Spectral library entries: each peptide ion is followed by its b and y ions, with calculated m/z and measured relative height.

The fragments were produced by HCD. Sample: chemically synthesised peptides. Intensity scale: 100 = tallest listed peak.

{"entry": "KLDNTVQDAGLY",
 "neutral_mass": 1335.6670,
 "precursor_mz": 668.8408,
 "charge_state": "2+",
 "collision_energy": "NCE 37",
 "moz": [182.08, 242.19, 295.17, 336.19, 352.19, 357.21, 400.22, 457.73, 471.26, 572.30, 671.37, 765.38, 799.43, 914.46, 980.47, 985.49, 1042.52, 1155.60],
 "int": [100, 4, 20, 5, 2, 11, 2, 5, 7, 18, 26, 1, 9, 26, 1, 2, 20, 2],
 "ion": ["y1", "b2", "y2", "b6^2", "y3", "b3", "b7^2", "b8^2", "b4", "b5", "b6", "y7", "b7", "b8", "y9", "b9", "b10", "b11"]}

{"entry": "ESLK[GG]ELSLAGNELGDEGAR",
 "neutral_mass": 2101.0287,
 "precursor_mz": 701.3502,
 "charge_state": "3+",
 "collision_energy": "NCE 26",
 "moz": [175.12, 303.18, 432.22, 547.25, 572.30, 601.29, 604.27, 628.83, 693.35, 701.35, 717.35, 765.87, 814.43, 835.92, 846.40, 886.94, 901.46, 943.48, 960.44, 1014.55, 1017.46, 1085.58, 1088.50, 1201.58],
 "int": [9, 8, 14, 14, 6, 5, 100, 4, 10, 56, 62, 5, 12, 14, 20, 5, 10, 43, 16, 9, 42, 7, 20, 5],
 "ion": ["y1", "y3", "y4", "y5", "b4", "y12^2", "y6", "b11^2", "b12^2", "b5", "y7", "y15^2", "b6", "b15^2", "y8", "y16^2", "b7", "y17^2", "y9", "b8", "y10", "b9", "y11", "y12"]}

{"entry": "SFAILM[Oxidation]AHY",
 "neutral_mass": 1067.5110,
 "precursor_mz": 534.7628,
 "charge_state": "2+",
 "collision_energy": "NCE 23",
 "moz": [182.08, 235.11, 269.11, 306.14, 319.14, 382.19, 390.18, 417.71, 419.23, 491.25, 532.31, 537.21, 650.30, 679.35, 763.38, 834.42],
 "int": [5, 53, 2, 50, 3, 2, 5, 10, 15, 5, 3, 17, 65, 2, 39, 100],
 "ion": ["y1", "b2", "y4^2", "b3", "y2", "y6^2", "y3", "y7^2", "b4", "y8^2", "b5", "y4", "y5", "b6", "y6", "y7"]}